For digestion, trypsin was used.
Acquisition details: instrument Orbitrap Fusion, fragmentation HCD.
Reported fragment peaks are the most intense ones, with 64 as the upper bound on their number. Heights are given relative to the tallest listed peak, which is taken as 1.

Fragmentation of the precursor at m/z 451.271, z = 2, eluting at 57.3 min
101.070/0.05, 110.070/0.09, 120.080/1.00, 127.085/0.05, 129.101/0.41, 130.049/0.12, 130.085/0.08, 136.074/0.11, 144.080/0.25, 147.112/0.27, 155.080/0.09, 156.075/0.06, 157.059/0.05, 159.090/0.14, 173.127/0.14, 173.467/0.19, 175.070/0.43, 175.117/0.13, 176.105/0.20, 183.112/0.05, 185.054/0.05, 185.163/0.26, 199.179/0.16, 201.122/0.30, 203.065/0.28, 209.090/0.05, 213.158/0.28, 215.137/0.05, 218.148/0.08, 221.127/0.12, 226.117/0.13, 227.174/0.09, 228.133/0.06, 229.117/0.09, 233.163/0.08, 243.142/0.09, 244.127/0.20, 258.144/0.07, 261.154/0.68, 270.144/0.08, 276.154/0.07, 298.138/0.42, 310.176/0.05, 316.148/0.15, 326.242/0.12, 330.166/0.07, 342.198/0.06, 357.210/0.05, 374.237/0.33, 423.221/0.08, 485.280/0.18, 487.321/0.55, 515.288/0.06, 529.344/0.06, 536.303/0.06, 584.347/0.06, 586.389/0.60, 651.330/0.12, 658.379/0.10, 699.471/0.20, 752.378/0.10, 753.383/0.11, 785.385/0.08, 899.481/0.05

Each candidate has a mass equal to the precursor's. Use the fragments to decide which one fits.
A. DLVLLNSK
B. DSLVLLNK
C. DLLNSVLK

The answer is B.

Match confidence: confident, 99%
Interpreted peaks: 129.101 y1-H2O, 130.085 y1-NH3, 147.112 y1, 175.070 a2, 185.054 b2-H2O, 203.065 b2, 243.142 y2-H2O, 244.127 y2-NH3, 261.154 y2, 298.138 b3-H2O, 316.148 b3, 326.242 int LVL, 357.210 y3-NH3, 374.237 y3, 487.321 y4, 586.389 y5, 699.471 y6